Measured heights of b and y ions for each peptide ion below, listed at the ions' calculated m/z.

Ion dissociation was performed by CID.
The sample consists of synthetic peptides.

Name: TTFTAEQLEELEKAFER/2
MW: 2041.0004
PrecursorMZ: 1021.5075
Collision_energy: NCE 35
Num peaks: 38
304.162 2 y2+
350.171 2 b3+
451.219 20 b4+
451.230 20 y3+
511.269 2 y8++
522.256 36 b5+
522.267 36 y4+
632.333 8 y10++
650.362 63 y5+
651.298 10 b6+
696.362 13 y11++
760.878 13 b13++
760.883 13 y12++
779.357 52 b7+
779.405 52 y6+
796.396 28 b14++
796.402 28 y13++
846.926 33 y14++
869.930 9 b15++
892.441 65 b8+
892.489 65 y7+
920.460 59 y15++
934.452 7 b16++
970.984 20 y16++
1150.526 100 b10+
1150.574 100 y9+
1263.610 89 b11+
1263.658 89 y10+
1391.717 57 y11+
1392.653 26 b12+
1520.748 40 b13+
1520.759 40 y12+
1591.785 45 b14+
1591.796 45 y13+
1692.844 10 y14+
1738.853 4 b15+
1839.912 8 y15+
1867.896 23 b16+

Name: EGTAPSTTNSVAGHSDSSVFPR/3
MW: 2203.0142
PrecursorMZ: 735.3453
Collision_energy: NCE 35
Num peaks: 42
272.172 1 y2+
288.119 1 b3+
303.174 1 y5++
359.156 1 b4+
404.203 1 y7++
419.240 1 y3+
456.209 1 b5+
516.249 1 y9++
518.309 1 y4+
543.241 1 b6+
544.760 1 y10++
580.278 2 y11++
605.341 1 y5+
629.812 1 y12++
644.289 1 b7+
655.802 1 b14++
673.328 2 y13++
692.373 1 y6+
730.350 1 y14++
756.832 1 b16++
780.874 5 y15++
800.348 1 b17++
807.400 1 y7+
831.398 5 y16++
843.864 1 b18++
859.379 1 b9+
874.914 7 y17++
893.398 1 b19++
894.432 1 y8+
923.440 100 y18++
946.411 1 b10+
958.958 6 y19++
1009.482 1 y20++
1015.458 1 b21++
1031.490 1 y9+
1037.993 1 y21++
1045.480 1 b11+
1088.512 1 y10+
1116.517 1 b12+
1159.549 1 y11+
1173.538 1 b13+
1258.617 1 y12+

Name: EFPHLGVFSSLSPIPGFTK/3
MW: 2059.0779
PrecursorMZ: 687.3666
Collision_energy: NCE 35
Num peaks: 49
198.118 1 y3++
248.160 2 y2+
256.119 1 b4++
275.155 2 y5++
277.118 1 b2+
341.171 1 b6++
374.171 1 b3+
380.224 19 y7++
395.229 1 y3+
423.740 12 y8++
452.250 1 y4+
464.240 1 b8++
480.282 2 y9++
507.756 2 b9++
511.230 2 b4+
549.303 50 y5+
551.272 6 b10++
567.314 3 y11++
607.814 30 b11++
624.314 5 b5+
640.848 3 y12++
651.330 55 b12++
662.387 4 y6+
681.336 1 b6+
690.382 1 y13++
699.856 1 b13++
756.398 61 b14++
759.440 100 y7+
775.435 1 y15++
780.404 3 b7+
804.925 5 b15++
833.435 1 b16++
843.964 1 y16++
846.472 71 y8+
892.491 6 y17++
906.970 12 b17++
927.472 3 b8+
957.493 5 b18++
959.556 5 y9+
966.025 1 y18++
1014.504 2 b9+
1046.588 1 y10+
1101.536 3 b10+
1133.620 1 y11+
1214.620 4 b11+
1280.688 1 y12+
1301.652 5 b12+
1379.757 1 y13+
1511.789 1 b14+

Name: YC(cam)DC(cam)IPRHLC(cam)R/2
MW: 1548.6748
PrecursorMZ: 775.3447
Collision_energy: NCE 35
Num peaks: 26
324.101 2 b2+
335.150 1 y2+
371.200 1 y5++
419.727 5 y6++
439.128 2 b3+
448.234 2 y3+
476.269 2 y7++
483.202 1 b7++
556.284 100 y8++
585.293 13 y4+
599.159 2 b4+
608.273 2 b9++
613.798 10 y9++
688.289 2 b10++
712.243 6 b5+
741.394 2 y5+
809.296 1 b6+
838.446 3 y6+
951.531 1 y7+
965.397 5 b7+
1102.456 2 b8+
1111.561 1 y8+
1215.540 2 b9+
1226.588 1 y9+
1375.570 3 b10+
1386.619 1 y10+

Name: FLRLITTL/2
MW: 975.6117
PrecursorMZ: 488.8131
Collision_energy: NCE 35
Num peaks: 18
132.102 1 y1+
233.150 40 y2+
261.160 5 b2+
322.218 1 b5++
334.197 35 y3+
358.737 2 y6++
372.742 2 b6++
415.279 12 y7++
417.261 11 b3+
423.266 49 b7++
447.281 3 y4+
530.345 7 b4+
560.365 6 y5+
643.429 100 b5+
716.466 20 y6+
744.477 58 b6+
829.551 1 y7+
845.524 47 b7+

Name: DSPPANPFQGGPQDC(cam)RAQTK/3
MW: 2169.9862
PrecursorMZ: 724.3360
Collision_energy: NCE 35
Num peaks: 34
224.132 1 y4++
248.160 1 y2+
300.119 1 b3+
302.182 1 y5++
376.219 1 y3+
382.198 2 y6++
397.172 1 b4+
447.256 1 y4+
468.209 3 b5+
552.267 2 y9++
582.252 9 b6+
603.357 1 y5+
609.288 12 y11++
679.305 2 b7+
746.852 3 y13++
763.388 2 y6+
795.378 91 y14++
826.373 10 b8+
852.400 36 y15++
878.415 1 y7+
887.918 15 y16++
898.394 3 b17++
936.445 100 y17++
954.432 2 b9+
962.424 1 b18++
984.971 31 y18++
1006.473 1 y8+
1011.453 1 b10+
1028.487 1 y19++
1068.474 1 b11+
1103.526 1 y9+
1160.548 1 y10+
1217.569 1 y11+
1293.586 1 b13+

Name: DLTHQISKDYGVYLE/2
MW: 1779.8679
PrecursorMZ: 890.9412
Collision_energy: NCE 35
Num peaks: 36
261.145 2 y2+
330.166 1 b3+
398.203 1 b7++
424.208 14 y3+
462.251 1 b8++
467.225 6 b4+
523.276 2 y4+
537.261 1 y9++
580.298 4 y5+
593.803 4 y10++
595.283 23 b5+
601.296 6 b10++
657.832 6 y11++
679.341 31 b12++
708.367 64 b6+
726.362 27 y12++
743.361 25 y6+
760.873 100 b13++
776.886 10 y13++
795.400 29 b7+
817.415 97 b14++
833.428 18 y14++
858.388 25 y7+
923.495 11 b8+
986.483 7 y8+
1038.521 17 b9+
1073.515 25 y9+
1186.599 19 y10+
1201.585 22 b10+
1258.606 9 b11+
1314.658 8 y11+
1357.675 76 b12+
1451.717 2 y12+
1520.738 6 b13+
1552.764 1 y13+
1633.822 1 b14+

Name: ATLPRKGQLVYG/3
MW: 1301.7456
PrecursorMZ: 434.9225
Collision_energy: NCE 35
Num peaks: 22
173.092 5 b2+
239.103 39 y2+
270.169 1 b5++
286.176 3 b3+
338.171 3 y3+
362.727 1 b7++
383.229 9 b4+
451.255 1 y4+
460.769 1 y8++
483.298 4 b9++
509.296 20 y9++
532.832 100 b10++
539.330 1 b5+
565.838 27 y10++
614.364 72 b11++
616.362 10 y11++
636.335 1 y6+
667.425 1 b6+
724.446 1 b7+
764.430 1 y7+
852.505 1 b8+
1017.584 1 y9+

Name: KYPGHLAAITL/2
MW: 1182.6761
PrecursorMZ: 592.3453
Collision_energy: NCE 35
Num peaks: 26
233.150 28 y2+
292.153 14 b5++
292.166 14 b2+
346.234 3 y3+
348.695 1 b6++
384.214 2 b7++
389.218 1 b3+
398.240 1 y8++
417.271 2 y4+
419.732 19 b8++
446.240 1 b4+
476.274 59 b9++
488.308 3 y5+
526.798 100 b10++
528.298 3 y10++
583.299 38 b5+
601.392 1 y6+
696.383 8 b6+
738.451 2 y7+
767.420 11 b7+
795.472 3 y8+
838.457 13 b8+
892.525 47 y9+
951.541 56 b9+
1052.589 2 b10+
1055.588 10 y10+

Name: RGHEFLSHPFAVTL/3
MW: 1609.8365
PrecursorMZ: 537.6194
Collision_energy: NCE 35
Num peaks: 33
176.098 1 b3++
214.130 1 b2+
233.150 12 y2+
240.619 1 b4++
314.154 2 b5++
332.218 1 y3+
351.189 1 b3+
370.696 1 b6++
392.721 1 y7++
403.255 1 y4+
414.212 1 b7++
436.237 1 y8++
480.231 3 b4+
482.741 3 b8++
531.267 2 b9++
550.324 1 y5+
566.313 1 y10++
604.802 3 b10++
627.300 1 b5+
640.320 5 b11++
647.376 1 y6+
689.854 100 b12++
699.364 1 y12++
727.875 1 y13++
740.378 87 b13++
740.384 87 b6+
784.435 1 y7+
827.416 1 b7+
871.467 1 y8+
964.475 1 b8+
984.551 1 y9+
1131.620 1 y10+
1378.702 1 b12+